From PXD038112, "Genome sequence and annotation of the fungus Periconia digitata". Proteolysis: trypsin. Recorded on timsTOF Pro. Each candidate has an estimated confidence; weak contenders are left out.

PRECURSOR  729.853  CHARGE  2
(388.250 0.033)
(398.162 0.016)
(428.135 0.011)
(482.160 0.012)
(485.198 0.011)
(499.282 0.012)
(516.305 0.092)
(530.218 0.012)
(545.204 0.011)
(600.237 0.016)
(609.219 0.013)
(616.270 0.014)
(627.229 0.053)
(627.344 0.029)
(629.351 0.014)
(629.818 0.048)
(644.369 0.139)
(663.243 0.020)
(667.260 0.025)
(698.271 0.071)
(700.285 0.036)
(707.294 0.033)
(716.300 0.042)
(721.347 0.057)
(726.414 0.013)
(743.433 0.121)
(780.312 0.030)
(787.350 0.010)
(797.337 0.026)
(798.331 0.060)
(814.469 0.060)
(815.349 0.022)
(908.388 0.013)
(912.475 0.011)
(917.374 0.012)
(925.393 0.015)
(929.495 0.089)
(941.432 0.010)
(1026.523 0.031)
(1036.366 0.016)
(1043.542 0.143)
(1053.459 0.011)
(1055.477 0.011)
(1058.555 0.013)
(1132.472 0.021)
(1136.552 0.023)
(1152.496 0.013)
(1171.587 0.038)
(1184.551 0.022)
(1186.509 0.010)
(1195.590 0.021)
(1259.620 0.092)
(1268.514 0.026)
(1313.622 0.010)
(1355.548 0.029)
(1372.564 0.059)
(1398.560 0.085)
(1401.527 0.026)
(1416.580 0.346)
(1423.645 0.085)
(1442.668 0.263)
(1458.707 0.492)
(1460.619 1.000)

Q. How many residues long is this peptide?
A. Length: 13 residues.

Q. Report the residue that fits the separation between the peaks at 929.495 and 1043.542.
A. Gap: 114.047 | Match: asparagine (N) | Residue mass: 114.043

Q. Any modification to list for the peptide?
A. No, none.

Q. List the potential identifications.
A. EASQNDAVQQLQK
ID confidence: 0.99

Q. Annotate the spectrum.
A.
| m/z | ion |
|---|---|
| 388.250 | y3 |
| 516.305 | y4 |
| 644.369 | y5 |
| 743.433 | y6 |
| 814.469 | y7 |
| 929.495 | y8 |
| 1043.542 | y9 |
| 1171.587 | y10 |
| 629.818 | y11^2+ |
| 530.218 | b5 |
| 815.349 | b8 |
| 1184.551 | b11 |
| 499.282 | y4-NH3 |
| 627.344 | y5-NH3 |
| 726.414 | y6-NH3 |
| 912.475 | y8-NH3 |
| 1026.523 | y9-NH3 |
| 398.162 | b4-H2O |
| 627.229 | b6-H2O |
| 698.271 | b7-H2O |
| 797.337 | b8-H2O |
| 798.331 | b8-NH3 |
| 925.393 | b9-H2O |
| 1053.459 | b10-H2O |
| 787.350 | a8 |
| 721.347 | precursor-NH3^2+ |
| 1458.707 | precursor |

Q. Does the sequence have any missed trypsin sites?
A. No site was missed.